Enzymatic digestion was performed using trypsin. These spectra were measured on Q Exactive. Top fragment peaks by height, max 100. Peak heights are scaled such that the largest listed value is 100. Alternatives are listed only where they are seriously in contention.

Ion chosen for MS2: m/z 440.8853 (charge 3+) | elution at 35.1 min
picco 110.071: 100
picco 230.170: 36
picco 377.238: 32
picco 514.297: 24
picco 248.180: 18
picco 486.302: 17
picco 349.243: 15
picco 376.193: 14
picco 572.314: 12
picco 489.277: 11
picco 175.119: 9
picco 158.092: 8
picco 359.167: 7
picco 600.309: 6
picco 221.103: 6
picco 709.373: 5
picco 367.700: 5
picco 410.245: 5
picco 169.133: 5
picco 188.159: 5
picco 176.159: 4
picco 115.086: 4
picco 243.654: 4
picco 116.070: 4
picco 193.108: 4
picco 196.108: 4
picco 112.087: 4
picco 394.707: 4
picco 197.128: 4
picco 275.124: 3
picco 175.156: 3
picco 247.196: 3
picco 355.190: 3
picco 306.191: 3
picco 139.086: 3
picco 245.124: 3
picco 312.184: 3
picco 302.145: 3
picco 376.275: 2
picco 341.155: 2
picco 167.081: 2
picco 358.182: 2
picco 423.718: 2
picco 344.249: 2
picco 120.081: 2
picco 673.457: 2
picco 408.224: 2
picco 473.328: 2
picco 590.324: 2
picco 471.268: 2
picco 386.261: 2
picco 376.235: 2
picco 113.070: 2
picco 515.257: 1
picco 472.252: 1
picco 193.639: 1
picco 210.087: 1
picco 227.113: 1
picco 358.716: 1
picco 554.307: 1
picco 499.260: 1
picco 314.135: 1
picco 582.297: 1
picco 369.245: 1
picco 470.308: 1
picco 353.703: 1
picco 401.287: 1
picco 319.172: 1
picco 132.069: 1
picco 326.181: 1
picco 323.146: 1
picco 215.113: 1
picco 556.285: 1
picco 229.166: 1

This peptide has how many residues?
Number of residues: 9.

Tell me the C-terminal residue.
That is arginine (R).

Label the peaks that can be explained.
y(1) +R (175.119), y(3) +GS (319.172), y(4) +G (376.193), y(5) +I (489.277), b(1) +(tmt)-F (377.238), b(2) +H (514.297), b(3) 2+ +H (326.181), y(1)-NH3 (158.092), y(2)-NH3 (245.124), y(3)-NH3 (302.145), y(4)-H2O (358.182), y(4)-NH3 (359.167), y(5)-H2O (471.268), y(5)-NH3 (472.252), y(6)-H3PO4 (572.314), y(7)-H3PO4 (709.373), y(7)-H3PO4 2+ (355.190), y(8)-H3PO4 2+ (423.718), b(4)-H3PO4 2+ (367.700), a(1) (349.243), a(2) (486.302), parent-H3PO4 3+ (408.224), int HH (275.124), imm. H (110.071), imm. R-NH3 (112.087), imm. F (120.081), tag ion (230.170)

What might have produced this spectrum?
{"(tmt)-FHHT(ph)IGGSR": "confident, 99%"}

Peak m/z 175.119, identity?
At m/z 175.119: y(1), corresponding to the last residue (R), charge 1+.

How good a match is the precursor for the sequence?
The mass error is +0.1 ppm, as the calculated m/z is 440.8852.

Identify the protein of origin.
Large ribosomal subunit protein eL15 (RPL15, P61313), residues 180 to 188.

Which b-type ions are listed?
b1, b2 and b3.